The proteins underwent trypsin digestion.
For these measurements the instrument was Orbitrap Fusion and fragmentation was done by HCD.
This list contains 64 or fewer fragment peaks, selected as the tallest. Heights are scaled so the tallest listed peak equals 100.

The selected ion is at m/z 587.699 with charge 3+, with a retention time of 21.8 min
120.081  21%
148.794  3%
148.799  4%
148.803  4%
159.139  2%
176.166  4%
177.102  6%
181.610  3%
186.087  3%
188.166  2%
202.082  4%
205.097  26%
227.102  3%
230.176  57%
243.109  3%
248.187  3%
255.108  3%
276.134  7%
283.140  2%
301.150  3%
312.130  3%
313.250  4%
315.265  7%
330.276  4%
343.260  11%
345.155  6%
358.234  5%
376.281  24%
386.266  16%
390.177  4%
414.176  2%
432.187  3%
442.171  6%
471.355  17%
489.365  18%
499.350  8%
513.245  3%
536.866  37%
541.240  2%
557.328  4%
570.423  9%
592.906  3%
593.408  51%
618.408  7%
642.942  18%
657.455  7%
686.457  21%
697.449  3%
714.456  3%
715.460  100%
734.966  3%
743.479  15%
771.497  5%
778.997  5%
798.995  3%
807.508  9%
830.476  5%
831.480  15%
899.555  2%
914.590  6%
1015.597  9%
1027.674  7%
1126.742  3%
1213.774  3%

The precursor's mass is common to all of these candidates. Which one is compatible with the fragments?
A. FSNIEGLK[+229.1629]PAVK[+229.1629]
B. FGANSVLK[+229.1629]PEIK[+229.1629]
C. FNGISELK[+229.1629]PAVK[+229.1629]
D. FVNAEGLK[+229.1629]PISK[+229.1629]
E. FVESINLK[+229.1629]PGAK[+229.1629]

B

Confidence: secure, 99%
Annotated peaks: 120.08 -> immonium F, 177.10 -> a2, 186.09 -> int. AN, 202.08 -> int. NS, 205.10 -> b2, 227.10 -> int. PE, 243.11 -> int. GAN, 276.13 -> b3, 283.14 -> int. NSV-H2O, 301.15 -> int. NSV, 358.23 -> y4^2+, 376.28 -> y1, 390.18 -> b4, 471.36 -> y2-H2O, 489.37 -> y2, 536.87 -> y5^2+, 570.42 -> int. VLK[+229.1629], 593.41 -> y6^2+, 618.41 -> y3, 642.94 -> y7^2+, 657.46 -> int. SVLK[+229.1629], 686.46 -> y8^2+, 697.45 -> y4-H2O, 715.46 -> y4, 734.97 -> y9-NH3^2+, 743.48 -> y9^2+, 779.00 -> y10^2+, 799.00 -> y11-NH3^2+, 807.51 -> y11^2+